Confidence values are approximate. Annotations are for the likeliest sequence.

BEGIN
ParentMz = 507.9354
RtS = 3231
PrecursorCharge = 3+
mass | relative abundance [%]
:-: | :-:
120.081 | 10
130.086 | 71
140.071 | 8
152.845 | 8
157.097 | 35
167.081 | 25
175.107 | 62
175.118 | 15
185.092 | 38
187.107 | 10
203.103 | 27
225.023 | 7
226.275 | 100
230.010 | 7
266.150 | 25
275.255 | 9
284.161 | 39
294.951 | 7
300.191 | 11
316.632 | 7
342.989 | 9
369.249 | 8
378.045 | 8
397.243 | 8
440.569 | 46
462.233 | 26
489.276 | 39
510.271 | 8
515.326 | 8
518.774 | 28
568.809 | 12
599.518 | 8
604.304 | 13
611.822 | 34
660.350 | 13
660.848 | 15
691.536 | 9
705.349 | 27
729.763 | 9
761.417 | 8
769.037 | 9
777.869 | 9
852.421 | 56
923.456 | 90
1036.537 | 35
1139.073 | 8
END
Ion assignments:
y1 +R	175.12
y4 +KGE	489.28
y5 +D	604.30
y6 +T	705.35
y7 +F	852.42
y8 +A	923.46
y8²⁺	462.23
y9 +I	1036.54
y9²⁺	518.77
y11²⁺ +SV	611.82
y12²⁺ +P	660.35
y12³⁺	440.57
b2 +TT	203.10
b2-H2O	185.09
a2	175.11
int. SV	187.11
int. PSV-H2O	266.15
int. PSV	284.16
int. SVI	300.19
int. PSVI	397.24
immonium F	120.08
y12²⁺ iso1	660.85
Leading candidate: TTPSVIAFTDKGER
Assignment confidence: 99%
Chemical formula: C66H108N18O23 | Monoisotopic mass: 1520.7835 Da | Intensity explained: 63% | Backbone bonds with an ion: 9 of 13 | Taxon: Chlamydomonas reinhardtii | Precursor neutral mass: 1520.784 Da | Order not shown by the fragments: S4-V5, K11-E13

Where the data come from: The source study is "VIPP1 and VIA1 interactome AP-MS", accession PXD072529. Species in the dataset: Synechocystis sp. PCC 6803 and Chlamydomonas reinhardtii. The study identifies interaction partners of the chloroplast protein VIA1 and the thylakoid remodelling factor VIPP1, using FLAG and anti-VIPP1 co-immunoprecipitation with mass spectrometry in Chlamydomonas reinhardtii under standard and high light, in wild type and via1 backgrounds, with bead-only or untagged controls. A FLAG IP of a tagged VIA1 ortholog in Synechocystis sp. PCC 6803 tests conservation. The sample: extract: co-immunoprecipitation eluate, in-gel trypsin digest. Protease used: trypsin. Fragmentation: HCD.